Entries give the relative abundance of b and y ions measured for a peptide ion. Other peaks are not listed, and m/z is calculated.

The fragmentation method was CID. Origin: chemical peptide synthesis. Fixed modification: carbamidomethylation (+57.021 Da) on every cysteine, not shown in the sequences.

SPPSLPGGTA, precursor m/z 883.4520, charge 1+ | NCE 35
282.145(2) b3
369.177(1) b4
402.198(100) y5
482.261(32) b5
515.282(10) y6
579.314(2) b6
636.335(4) b7
693.357(9) b8
699.367(35) y8
794.404(20) b9
796.420(8) y9

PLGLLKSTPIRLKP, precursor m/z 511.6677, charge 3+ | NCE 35
211.144(5) b2
268.166(3) b3
355.234(2) b7^2
362.247(7) y6^2
381.250(7) b4
405.758(3) b8^2
412.771(2) y7^2
454.284(5) b9^2
456.287(4) y8^2
494.334(26) b5
520.335(2) y9^2
576.877(5) y10^2
588.877(2) b11^2
622.429(5) b6
626.435(1) y5
633.419(2) y11^2
645.419(5) b12^2
661.930(80) y12^2
709.461(100) b7
718.472(34) y13^2
723.488(12) y6
810.508(2) b8
824.535(2) y7
911.567(3) y8

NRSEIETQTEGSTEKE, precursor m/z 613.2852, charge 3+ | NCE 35
276.155(5) y2
365.180(2) b6^2
405.198(2) y3
415.704(4) b7^2
440.698(3) y8^2
479.733(9) b8^2
487.226(3) b4
504.728(2) y9^2
506.246(4) y4
530.257(9) b9^2
555.251(4) y10^2
593.278(3) y5
594.778(15) b10^2
600.310(2) b5
623.289(1) b11^2
650.299(15) y6
666.805(6) b12^2
717.329(4) b13^2
729.353(8) b6
779.342(7) y7
781.850(40) b14^2
830.400(3) b7
845.898(100) b15^2
862.403(1) y15^2
880.389(7) y8
958.459(3) b8

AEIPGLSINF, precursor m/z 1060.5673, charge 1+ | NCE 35
468.245(4) b5
581.329(6) b6
650.351(4) y6
668.361(6) b7
747.404(100) y7
781.445(15) b8
860.488(12) y8
895.488(11) b9

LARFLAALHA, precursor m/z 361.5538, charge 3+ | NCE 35
185.128(7) b2
206.121(10) y4^2
227.114(17) y2
241.640(22) y5^2
244.653(3) b4^2
298.182(7) y6^2
301.195(48) b5^2
336.713(40) b6^2
340.198(33) y3
341.230(18) b3
372.232(3) b7^2
411.235(67) y4
428.774(100) b8^2
449.767(40) y8^2
482.272(92) y5
485.285(92) y9^2
488.298(18) b4
497.303(20) b9^2
595.356(3) y6
601.382(17) b5
672.419(3) b6

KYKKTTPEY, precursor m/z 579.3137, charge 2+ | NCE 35
182.081(4) y1
292.166(24) b2
311.124(5) y2
369.687(2) y6^2
375.729(4) b6^2
408.177(82) y3
420.261(20) b3
424.255(10) b7^2
433.735(6) y7^2
488.777(100) b8^2
509.224(42) y4
515.266(45) y8^2
548.355(47) b4
649.403(8) b5
738.367(23) y6
750.451(78) b6
866.462(39) y7
976.546(7) b8
1029.525(88) y8

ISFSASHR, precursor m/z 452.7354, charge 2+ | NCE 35
175.119(12) y1
201.123(21) b2
235.627(7) y4^2
279.143(4) y5^2
312.178(8) y2
348.192(24) b3
352.677(100) y6^2
365.680(9) b7^2
396.193(89) y7^2
399.210(33) y3
435.224(56) b4
470.247(31) y4
506.261(6) b5
557.279(58) y5
593.293(2) b6
704.347(64) y6
730.352(9) b7
791.379(24) y7

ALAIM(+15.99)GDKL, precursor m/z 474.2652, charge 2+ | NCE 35
185.128(34) b2
216.626(2) y4^2
256.166(19) b3
260.197(7) y2
346.686(3) y6^2
369.250(12) b4
375.224(2) y3
382.205(30) y7^2
408.718(23) b8^2
432.245(17) y4
438.747(8) y8^2
516.285(15) b5
573.307(2) b6
579.281(30) y5
688.333(16) b7
692.365(26) y6
763.402(100) y7
816.428(39) b8

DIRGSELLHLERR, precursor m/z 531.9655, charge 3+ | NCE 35
166.114(33) y2^2
175.119(33) y1
331.220(33) y2
355.706(33) y5^2
460.263(17) y3
468.791(83) y7^2
511.275(50) b9^2
567.817(33) b10^2
573.347(17) y4
605.339(67) y10^2
632.338(100) b11^2
658.315(33) b6
710.406(83) y5
771.400(17) b7
884.484(33) b8

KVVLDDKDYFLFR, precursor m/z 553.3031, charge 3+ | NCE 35
175.119(4) y1
228.171(2) b2
322.187(7) y2
327.239(4) b3
430.719(4) y6^2
435.271(16) y3
440.323(7) b4
457.253(11) b8^2
494.766(13) y7^2
538.785(16) b9^2
582.340(27) y4
609.793(13) y9^2
612.319(4) b10^2
666.335(16) y10^2
668.861(4) b11^2
670.377(13) b6
715.869(53) y11^2
742.395(2) b12^2
745.403(29) y5
765.404(100) y12^2
798.472(4) b7
860.430(31) y6

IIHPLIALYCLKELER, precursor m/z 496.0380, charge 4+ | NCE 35
175.119(1) y1
227.175(2) b2
273.648(22) y4^2
287.689(6) b5^2
344.231(13) b6^2
364.234(8) b3
370.859(3) y8^3
379.750(22) b7^2
408.553(16) y9^3
417.246(2) y3
432.232(29) y10^3
436.292(16) b8^2
461.287(4) b4
469.927(12) y11^3
474.253(11) y7^2
479.288(6) b12^3
517.823(1) b9^2
539.973(23) y13^3
546.288(4) y4
555.784(48) y8^2
574.371(24) b5
585.659(27) y14^3
597.839(1) b10^2
612.326(63) y9^2
623.354(38) y15^3
647.845(100) y10^2
654.381(1) b11^2
687.455(22) b6
704.387(30) y11^2
758.492(18) b7
760.929(2) y12^2
809.455(10) y13^2
871.576(1) b8

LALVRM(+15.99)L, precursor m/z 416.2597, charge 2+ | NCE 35
132.102(3) y1
185.128(43) b2
267.657(1) y4^2
279.137(2) y2
298.213(15) b3
324.199(37) y5^2
350.712(13) b6^2
359.718(9) y6^2
397.281(12) b4
435.238(26) y3
534.307(39) y4
553.382(3) b5
647.391(100) y5
700.417(6) b6
718.428(12) y6

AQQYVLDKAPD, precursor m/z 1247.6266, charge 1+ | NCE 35
430.230(1) y4
491.225(4) b4
545.257(1) y5
590.293(7) b5
658.341(2) y6
703.377(7) b6
757.409(8) y7
818.404(12) b7
946.499(9) b8
1017.536(100) b9
1114.589(12) b10